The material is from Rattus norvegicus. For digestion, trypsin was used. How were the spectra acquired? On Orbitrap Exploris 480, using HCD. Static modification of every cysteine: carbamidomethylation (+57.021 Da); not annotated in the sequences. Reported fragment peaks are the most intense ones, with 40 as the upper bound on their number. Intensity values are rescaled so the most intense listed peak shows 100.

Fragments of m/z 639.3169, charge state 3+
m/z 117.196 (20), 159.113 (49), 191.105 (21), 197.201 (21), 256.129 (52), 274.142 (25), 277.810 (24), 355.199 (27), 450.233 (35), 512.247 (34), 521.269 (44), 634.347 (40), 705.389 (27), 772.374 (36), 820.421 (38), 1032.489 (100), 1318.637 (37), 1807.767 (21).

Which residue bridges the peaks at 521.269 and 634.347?
The observed gap, 113.078, agrees with the residue mass of leucine or isoleucine (L/I), 113.084.

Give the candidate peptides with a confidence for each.
SVSVPQGTQPDDALASTSR (99%)

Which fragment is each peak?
[(1032.489, "y10"), (256.129, "b3-H2O"), (159.113, "a2"), (521.269, "y5"), (634.347, "y6"), (820.421, "y8"), (1318.637, "y13"), (772.374, "y15++"), (450.233, "y4"), (512.247, "internal-PQGTQ"), (355.199, "b4-H2O"), (705.389, "y7"), (274.142, "b3")]

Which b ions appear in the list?
b3.

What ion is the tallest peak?
Ion y10 is the peak at m/z 1032.489: the last 10 residues (PDDALASTSR), charge 1+.